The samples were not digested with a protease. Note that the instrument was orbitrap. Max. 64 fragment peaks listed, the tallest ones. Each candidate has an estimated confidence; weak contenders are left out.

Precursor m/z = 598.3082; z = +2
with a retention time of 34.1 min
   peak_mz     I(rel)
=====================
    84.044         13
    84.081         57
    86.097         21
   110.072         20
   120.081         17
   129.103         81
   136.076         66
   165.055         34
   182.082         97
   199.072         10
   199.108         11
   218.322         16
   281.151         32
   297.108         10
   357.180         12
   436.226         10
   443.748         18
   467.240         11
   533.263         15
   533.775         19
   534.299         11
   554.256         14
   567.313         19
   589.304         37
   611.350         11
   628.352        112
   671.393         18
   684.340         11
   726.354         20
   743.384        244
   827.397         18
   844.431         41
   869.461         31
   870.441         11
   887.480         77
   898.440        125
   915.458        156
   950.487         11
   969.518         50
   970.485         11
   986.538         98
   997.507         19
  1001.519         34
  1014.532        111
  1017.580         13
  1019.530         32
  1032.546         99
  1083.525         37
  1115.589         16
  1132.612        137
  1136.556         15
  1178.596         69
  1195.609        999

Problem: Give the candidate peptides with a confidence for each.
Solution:
- RLRSDDTAVY, 99%

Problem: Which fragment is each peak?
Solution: L/I immonium 86.097; Y immonium 136.076; y1 182.082; y2 281.151; precursor-H2O²⁺ 589.304; b5 628.352; b6-NH3 726.354; b6 743.384; b7-NH3 827.397; b7 844.431; b8-NH3 898.440; b8 915.458; a9 986.538; b9-NH3 997.507; b9 1014.532; precursor 1195.609

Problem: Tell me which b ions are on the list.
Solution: b5, b6, b7, b8 and b9.

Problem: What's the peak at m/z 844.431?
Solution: The m/z 844.431 peak is b7, meaning the first 7 residues (RLRSDDT), charge 1+.